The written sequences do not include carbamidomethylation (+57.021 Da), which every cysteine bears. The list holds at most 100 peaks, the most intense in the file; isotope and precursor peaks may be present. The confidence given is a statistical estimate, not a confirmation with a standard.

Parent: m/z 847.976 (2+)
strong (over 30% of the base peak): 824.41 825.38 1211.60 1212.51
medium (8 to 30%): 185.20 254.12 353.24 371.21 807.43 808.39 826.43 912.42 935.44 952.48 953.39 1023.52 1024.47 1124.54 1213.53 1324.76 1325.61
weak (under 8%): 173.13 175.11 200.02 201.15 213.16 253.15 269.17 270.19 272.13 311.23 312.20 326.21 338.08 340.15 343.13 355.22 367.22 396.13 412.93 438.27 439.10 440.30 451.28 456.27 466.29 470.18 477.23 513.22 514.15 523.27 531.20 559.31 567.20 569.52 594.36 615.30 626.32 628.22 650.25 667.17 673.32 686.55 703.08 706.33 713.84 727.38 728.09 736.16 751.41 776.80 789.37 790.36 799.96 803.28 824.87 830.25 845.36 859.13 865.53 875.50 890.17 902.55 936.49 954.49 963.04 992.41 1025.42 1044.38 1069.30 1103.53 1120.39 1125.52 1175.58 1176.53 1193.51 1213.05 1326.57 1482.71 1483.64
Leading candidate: VLGTISTAQPPVNLER
Estimated confidence: confident, 99%
Modifications: none
Molecular formula: C74H127N21O24
Calculated monoisotopic mass: 1693.9363 Da
Share of listed intensity explained: 45%
Bonds covered: 11 of 15
From protein: Aminopeptidase N (Tery_0295, Q119P9)
Protein positions: 752-767
Fragment matches: 824.41 y7, 1211.60 y11, 1124.54 y10, 952.48 y8, 1023.52 y9, 353.24 b4-H2O, 807.43 y7-NH3, 185.20 a2, 953.39 y8 isotope, 935.44 y8-NH3, 371.21 b4, 1324.76 y12, 1325.61 y12 isotope, 213.16 b2, 1125.52 y10 isotope, 727.38 y6, 513.22 y4-H2O, 936.49 y8-NH3 isotope, 343.13 a4, 270.19 b3, 456.27 a5, 531.20 y4, 466.29 b5-H2O, 175.11 y1, 1193.51 y11-H2O, 1482.71 y14, 1483.64 y14 isotope

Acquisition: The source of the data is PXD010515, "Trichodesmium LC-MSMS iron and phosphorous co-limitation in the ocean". Sampled organism(s): Trichodesmium erythraeum IMS101. Sample details: strain: IMS101. Protein digestion was performed with trypsin. Tandem mass spectra were obtained on Orbitrap Fusion. The fragment scans are low resolution (about ±0.5 m/z).